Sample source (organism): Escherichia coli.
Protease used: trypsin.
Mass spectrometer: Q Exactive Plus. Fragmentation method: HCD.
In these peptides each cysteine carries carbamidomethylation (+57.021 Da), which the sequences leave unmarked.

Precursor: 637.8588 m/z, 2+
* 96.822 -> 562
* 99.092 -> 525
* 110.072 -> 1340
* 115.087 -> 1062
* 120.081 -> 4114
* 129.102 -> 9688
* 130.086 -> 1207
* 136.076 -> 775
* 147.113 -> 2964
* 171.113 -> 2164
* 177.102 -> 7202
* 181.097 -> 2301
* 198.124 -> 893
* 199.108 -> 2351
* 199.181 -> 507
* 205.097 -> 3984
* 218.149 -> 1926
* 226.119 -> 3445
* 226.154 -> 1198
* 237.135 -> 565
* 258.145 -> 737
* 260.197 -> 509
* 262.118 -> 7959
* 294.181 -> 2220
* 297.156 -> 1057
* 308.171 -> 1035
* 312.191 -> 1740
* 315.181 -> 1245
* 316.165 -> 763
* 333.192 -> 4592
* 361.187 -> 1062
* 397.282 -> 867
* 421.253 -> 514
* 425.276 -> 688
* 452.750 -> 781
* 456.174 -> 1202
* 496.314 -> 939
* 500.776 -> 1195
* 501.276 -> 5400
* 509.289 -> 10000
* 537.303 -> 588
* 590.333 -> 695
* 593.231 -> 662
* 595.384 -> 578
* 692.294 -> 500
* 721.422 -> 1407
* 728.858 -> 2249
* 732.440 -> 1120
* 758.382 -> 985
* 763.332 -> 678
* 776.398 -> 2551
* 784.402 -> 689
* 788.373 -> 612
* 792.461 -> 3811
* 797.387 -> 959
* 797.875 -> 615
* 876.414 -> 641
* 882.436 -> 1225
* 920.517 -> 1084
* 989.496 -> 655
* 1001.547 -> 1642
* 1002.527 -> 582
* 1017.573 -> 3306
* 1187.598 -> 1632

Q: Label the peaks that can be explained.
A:
147.11 → y(1)+ +K
260.20 → y(2)+ +I
537.30 → y(4)+ +NY
721.42 → y(6)+ +AL
792.46 → y(7)+ +A
920.52 → y(8)+ +Q
1017.57 → y(9)+ +P
509.29 → y(9)++
258.15 → b(3)+ +SGL
129.10 → y(1)-H2O+
130.09 → y(1)-NH3+
500.78 → y(9)-NH3++
297.16 → internal PQA
136.08 → immonium Y

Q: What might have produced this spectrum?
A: SGLPQAALNYIK (very strong, 99%)
Further peaks fit a co-eluting peptide: GFGVPTLIAVHPENDPKGEGMAIAK [z=4] - b(2)+ 205.10, y(2)+ 218.15, b(3)+ 262.12, b(4)+ 361.19, y(6)+ 590.33, y(8)+ 776.40, y(10)+ 1001.55